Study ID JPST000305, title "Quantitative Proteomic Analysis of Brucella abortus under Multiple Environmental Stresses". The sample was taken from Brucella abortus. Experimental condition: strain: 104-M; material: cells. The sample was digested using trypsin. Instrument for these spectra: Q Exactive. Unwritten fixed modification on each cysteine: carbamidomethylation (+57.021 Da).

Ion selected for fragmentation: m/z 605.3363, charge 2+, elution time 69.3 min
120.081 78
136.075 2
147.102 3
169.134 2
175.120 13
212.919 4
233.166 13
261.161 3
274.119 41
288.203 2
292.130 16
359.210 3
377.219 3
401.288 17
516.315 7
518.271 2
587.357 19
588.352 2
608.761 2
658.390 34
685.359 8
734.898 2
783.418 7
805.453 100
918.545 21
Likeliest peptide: GSFIFAADLIR
Estimated probability: 99%
Modifications: none; Elemental formula: C57H88N14O15; Monoisotopic mass: 1208.6554 Da; Precursor error: +2.2 ppm; Explained intensity: 90%; Cleavages seen: 8 of 10; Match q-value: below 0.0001; Observed mass: 1208.658 Da
Peak annotations: y1 = 175.120, y2 = 288.203, y3 = 401.288, y4 = 516.315, y5 = 587.357, y6 = 658.390, y7 = 805.453, y8 = 918.545, b3 = 292.130, b3-18 = 274.119, int. FI-28 = 233.166, int. FI = 261.161, immonium F = 120.081